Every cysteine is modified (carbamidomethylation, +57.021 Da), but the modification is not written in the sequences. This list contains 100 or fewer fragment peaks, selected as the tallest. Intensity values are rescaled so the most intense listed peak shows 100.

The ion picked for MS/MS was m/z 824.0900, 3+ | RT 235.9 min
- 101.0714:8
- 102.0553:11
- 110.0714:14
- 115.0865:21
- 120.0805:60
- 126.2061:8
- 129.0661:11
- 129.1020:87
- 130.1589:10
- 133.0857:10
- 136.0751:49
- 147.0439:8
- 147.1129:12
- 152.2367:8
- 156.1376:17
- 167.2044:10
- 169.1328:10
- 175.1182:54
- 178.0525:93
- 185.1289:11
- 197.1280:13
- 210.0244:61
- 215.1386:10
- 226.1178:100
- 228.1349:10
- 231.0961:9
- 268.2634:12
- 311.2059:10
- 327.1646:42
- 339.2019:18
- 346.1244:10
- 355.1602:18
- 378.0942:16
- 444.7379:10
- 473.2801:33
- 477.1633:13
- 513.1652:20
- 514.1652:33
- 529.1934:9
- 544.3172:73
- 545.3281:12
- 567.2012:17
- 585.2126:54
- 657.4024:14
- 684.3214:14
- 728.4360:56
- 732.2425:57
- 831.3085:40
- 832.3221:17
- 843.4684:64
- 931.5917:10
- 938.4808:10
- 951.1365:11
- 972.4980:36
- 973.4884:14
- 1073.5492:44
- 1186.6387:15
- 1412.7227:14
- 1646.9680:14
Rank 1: QSGVDDMVLLPQ(deam)ITEDAIAANLR
Match probability: 0.60
Also possible: Q(deam)SGVDDMVLLPQITEDAIAANLR 0.20; QSGVDDMVLLPQITEDAIAANLR with an M+1 precursor 0.05
Taxon: Homo sapiens
Peak identities (best match): 175.1182 (y1); 473.2801 (y4); 544.3172 (y5); 657.4024 (y6); 728.4360 (y7); 843.4684 (y8); 972.4980 (y9); 1073.5492 (y10); 1186.6387 (y11); 1412.7227 (y13); 355.1602 (b4-NH3); 585.2126 (b6-NH3); 101.0714 (a1); 346.1244 (TED internal); 102.0553 (Imm-E)

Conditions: Sample organism: Homo sapiens. Experimental condition: material: peripheral blood mononuclear cells; treatment: inflammatory stimulation; extract: cytoplasmic protein fraction; method: Q Exactive, shotgun LC-MS/MS. The peptides come from proteins digested with trypsin. Fragmentation: HCD.